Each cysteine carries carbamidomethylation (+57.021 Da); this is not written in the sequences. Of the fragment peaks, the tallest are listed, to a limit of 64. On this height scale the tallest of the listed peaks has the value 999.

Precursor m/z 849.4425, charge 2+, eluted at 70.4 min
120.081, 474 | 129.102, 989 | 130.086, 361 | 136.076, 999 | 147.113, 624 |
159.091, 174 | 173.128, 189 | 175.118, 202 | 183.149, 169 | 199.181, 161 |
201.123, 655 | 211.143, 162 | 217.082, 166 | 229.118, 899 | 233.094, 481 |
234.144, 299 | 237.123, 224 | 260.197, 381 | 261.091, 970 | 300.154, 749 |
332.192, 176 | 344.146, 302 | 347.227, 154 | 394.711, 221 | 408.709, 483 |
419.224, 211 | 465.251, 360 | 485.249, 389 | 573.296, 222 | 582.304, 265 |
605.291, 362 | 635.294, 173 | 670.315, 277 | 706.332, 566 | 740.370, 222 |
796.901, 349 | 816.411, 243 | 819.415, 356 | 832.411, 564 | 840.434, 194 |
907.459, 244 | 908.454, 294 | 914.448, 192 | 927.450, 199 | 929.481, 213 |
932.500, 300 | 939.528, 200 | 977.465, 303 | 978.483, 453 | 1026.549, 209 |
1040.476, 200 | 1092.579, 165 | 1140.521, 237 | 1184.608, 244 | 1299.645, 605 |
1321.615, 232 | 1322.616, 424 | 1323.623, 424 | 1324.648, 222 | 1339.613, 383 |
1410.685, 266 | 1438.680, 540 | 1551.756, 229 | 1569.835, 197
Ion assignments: none made
Leading candidate: unknown
Measured neutral mass: 1696.870 Da

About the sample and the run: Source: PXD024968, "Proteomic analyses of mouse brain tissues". Origin (species): Mus musculus. The study examines brain proteome changes in a creatine transporter (Slc6a8) knockout mouse model of creatine transporter deficiency and the effect of intranasal dodecyl creatine ester treatment. Label-free proteomics was done on cortex, hippocampus, cerebellum, brain stem and muscle from wild-type, vehicle-treated knockout and treated knockout mice (8 per group). This run set holds vehicle-treated knockout and wild-type mice. The peptides result from digestion with trypsin. The peptide ions were fragmented by HCD; the mass spectrometer was Q Exactive HF.